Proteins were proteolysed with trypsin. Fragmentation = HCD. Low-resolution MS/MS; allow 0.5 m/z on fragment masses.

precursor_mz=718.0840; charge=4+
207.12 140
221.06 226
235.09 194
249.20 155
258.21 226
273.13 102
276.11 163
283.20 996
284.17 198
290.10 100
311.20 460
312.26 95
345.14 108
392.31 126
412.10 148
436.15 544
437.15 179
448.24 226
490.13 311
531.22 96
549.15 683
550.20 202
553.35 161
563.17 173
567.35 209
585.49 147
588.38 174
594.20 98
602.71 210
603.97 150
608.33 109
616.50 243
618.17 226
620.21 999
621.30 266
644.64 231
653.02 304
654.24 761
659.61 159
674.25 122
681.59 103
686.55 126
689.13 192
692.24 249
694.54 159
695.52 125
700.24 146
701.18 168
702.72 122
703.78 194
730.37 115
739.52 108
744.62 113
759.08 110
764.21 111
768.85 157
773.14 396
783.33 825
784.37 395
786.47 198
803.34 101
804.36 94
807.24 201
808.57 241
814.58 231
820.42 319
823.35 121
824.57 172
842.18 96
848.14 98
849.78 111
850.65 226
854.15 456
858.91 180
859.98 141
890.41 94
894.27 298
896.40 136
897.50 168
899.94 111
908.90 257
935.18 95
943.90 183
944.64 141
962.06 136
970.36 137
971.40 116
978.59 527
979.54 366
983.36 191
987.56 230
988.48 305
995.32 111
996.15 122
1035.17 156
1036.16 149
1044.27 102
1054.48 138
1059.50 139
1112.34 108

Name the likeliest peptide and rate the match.
YFTPGHEMNLC[+57.0215]GHATVASLYALC[+57.0215]EK
Reliability: firm

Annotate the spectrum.
276.11	y2
436.15	y3
549.15	y4
620.21	y5
783.33	y6
896.40	y7
983.36	y8
1054.48	y9
820.42	y22+++
311.20	b2
412.10	b3
773.14	b13++
808.57	b14++
858.91	b15++
943.90	b17++
987.56	b18++
1044.27	b19++
978.59	b18-H2O++
283.20	a2
437.15	y3 13C
550.20	y4 13C
621.30	y5 13C
784.37	y6 13C